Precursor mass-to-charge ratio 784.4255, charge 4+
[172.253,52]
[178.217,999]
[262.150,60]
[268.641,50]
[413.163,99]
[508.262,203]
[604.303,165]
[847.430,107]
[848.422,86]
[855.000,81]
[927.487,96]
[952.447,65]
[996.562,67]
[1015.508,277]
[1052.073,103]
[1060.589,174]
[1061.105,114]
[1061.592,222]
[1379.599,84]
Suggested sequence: LKPVHGLIFLFKWQPGEEPAGSVVQDSR - 0.60
Observed mass: 3133.673 Da
What each peak is: 262.150: y2 +SR, 604.303: y5 +VQD, 847.430: y8 +GSV, 1015.508: y10 +PA, 508.262: y10++, 1060.589: b18++, 1052.073: b18-NH3++, 413.163: int(PGEE)

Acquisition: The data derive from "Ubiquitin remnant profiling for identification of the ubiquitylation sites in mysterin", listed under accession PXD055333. The sample derives from Homo sapiens. Experimental condition: strain: HEK293T; material: cells; genotype: mysterin RING finger mutant (H4014N) overexpression; extract: K-ε-GG ubiquitin remnant peptide enrichment. Protease used: trypsin. MS/MS on Orbitrap Fusion Lumos, fragmentation by HCD.